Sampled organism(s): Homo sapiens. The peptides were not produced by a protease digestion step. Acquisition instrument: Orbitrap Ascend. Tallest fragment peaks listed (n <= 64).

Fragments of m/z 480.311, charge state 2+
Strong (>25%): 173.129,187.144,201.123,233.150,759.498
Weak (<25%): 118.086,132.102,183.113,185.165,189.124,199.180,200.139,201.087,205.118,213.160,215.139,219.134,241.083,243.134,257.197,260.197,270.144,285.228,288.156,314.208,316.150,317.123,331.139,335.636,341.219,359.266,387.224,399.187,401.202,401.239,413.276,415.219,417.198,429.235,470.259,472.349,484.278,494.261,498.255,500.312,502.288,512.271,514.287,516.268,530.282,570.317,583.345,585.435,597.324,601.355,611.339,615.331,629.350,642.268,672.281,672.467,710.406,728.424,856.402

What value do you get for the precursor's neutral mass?
Neutral mass = 2 × (m/z − 1.00728) = 958.607 Da.

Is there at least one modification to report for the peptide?
No.

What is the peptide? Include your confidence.
SLSSLLVKL, probability 98%

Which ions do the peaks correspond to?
{"y1": 132.102, "a2": 173.129, "b2-H2O": 183.113, "b2": 201.123, "y2": 260.197, "b3-H2O": 270.144, "b3": 288.156, "int SLL": 314.208, "y3": 359.266, "int LSSL": 401.239, "int SLLV": 413.276, "b5-H2O": 470.259, "y4": 472.349, "b6-H2O": 583.345, "y5": 585.435, "b6": 601.355, "y6": 672.467, "y7": 759.498}

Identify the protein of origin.
Centrosomal protein of 290 kDa (CEP290, O15078), residues 1636 to 1644.

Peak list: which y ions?
y1, y2, y3, y4, y5, y6 and y7.

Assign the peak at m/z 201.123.
m/z 201.123 is due to b2, that is, the first 2 residues (SL), charge 1+.